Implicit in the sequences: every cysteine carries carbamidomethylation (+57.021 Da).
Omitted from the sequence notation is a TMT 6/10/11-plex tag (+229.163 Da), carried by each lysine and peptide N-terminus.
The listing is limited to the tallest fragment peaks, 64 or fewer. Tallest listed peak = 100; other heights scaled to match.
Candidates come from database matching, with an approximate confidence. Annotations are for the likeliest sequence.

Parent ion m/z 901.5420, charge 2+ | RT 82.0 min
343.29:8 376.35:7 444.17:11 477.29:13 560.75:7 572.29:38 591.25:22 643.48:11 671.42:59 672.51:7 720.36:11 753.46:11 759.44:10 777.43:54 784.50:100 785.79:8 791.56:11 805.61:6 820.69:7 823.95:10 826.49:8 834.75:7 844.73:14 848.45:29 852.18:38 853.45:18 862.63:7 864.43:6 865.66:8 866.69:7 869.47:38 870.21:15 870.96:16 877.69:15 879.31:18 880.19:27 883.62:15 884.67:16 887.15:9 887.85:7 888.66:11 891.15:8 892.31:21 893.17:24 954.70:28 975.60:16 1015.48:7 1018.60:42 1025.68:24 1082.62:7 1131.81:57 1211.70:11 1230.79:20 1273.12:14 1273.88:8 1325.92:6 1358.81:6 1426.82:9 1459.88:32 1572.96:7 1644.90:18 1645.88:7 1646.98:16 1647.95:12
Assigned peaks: b1 = 343.29, y1 = 376.35, b2 or y7-H2O^2 = 444.17, y2 = 477.29, b3 = 572.29, y3 = 591.25, a4 = 643.48, b4 = 671.42, b4 iso1 = 672.51, y4 = 720.36, y5-H2O = 759.44, y5 = 777.43, b5 = 784.50, y6 = 848.45, b7 = 954.70, y8 = 1018.60, b8 = 1025.68, b9 = 1082.62, y9 = 1131.81, b10 = 1211.70, y10 = 1230.79, b11 = 1325.92, y11 = 1358.81, b12 = 1426.82, y12 = 1459.88
Peptide matches: {"LTQVLLGAGENTK": 0.99}
PTMs: only the fixed ones
Molecular formula: C74[13C]8H142N18[15N]2O24
Theoretical neutral mass: 1801.0715 Da
Explained intensity: 55%
Bonds covered: 11 of 12
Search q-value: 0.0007
Species: Homo sapiens
Measured neutral mass: 1801.069 Da
Specificity: one end was not made by the enzyme

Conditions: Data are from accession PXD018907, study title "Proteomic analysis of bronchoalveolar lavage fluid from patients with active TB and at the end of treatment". Organism(s): Homo sapiens. The protease here was trypsin. Run on Orbitrap Fusion Lumos, fragmented with CID. MS2 resolution: low (0.5 m/z tolerance).